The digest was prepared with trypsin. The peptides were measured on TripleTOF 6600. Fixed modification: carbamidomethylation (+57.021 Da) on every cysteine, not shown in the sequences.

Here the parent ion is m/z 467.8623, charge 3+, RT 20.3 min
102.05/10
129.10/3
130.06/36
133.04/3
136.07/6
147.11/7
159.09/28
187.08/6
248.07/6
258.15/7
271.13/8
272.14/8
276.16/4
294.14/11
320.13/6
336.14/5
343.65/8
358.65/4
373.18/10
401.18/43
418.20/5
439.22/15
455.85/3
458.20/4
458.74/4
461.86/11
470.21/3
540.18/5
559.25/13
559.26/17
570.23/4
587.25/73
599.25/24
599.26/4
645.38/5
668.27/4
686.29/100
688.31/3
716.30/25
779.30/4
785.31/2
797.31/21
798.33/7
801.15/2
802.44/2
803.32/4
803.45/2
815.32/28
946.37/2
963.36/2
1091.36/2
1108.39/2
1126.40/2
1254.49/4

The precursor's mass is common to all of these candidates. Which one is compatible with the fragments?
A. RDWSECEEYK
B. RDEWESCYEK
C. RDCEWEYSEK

Selected: B, RDEWESCYEK.

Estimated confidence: firm
Fragment matches:
ion	m/z
y1	147.11
y2	276.16
y3	439.22
y4	599.25
y5	686.29
y5 2+	343.65
y6	815.32
b2	272.14
b3	401.18
b4	587.25
b4 2+	294.14
b5	716.30
b5 2+	358.65
b6	803.32
b7	963.36
y1-H2O	129.10
y2-H2O	258.15
y5-H2O	668.27
y6-H2O	797.31
b4-NH3	570.23
b6-H2O	785.31
a3	373.18
a4	559.26
a5	688.31
prec-H2O 3+	461.86
internal-SC	248.07
internal-ESCY	540.18
imm. Y	136.07
imm. W	159.09